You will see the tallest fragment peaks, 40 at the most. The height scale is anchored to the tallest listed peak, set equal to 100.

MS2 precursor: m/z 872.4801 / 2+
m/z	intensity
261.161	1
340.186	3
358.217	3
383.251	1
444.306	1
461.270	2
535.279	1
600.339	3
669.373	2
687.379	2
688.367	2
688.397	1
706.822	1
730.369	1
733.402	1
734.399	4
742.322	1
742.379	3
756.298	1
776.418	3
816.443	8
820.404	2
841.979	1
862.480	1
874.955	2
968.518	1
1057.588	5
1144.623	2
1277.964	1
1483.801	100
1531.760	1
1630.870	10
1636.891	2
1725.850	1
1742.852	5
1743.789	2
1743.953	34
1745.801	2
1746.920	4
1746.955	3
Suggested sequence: IFPIESPAIDSITVNK
Confidence: very high, 99%
Not ruled out: none found
Modified residues: none | Molecular formula: C80H130N18O25 | Precursor mass error: +0.1 ppm | Share of listed intensity explained: 76% | Cleavages seen: 8 of 15 | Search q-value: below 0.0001
Annotated peaks:
261.161 → b2
340.186 → internal PIE
358.217 → b3
461.270 → y4
600.339 → b5
669.373 → b6-18
687.379 → b6
733.402 → y14-18^2
776.418 → y7
1057.588 → y10
1144.623 → y11
1483.801 → b14
1630.870 → y15
1743.953 → parent

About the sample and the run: The digestion used trypsin. The experiment used timsTOF Pro as its mass spectrometer.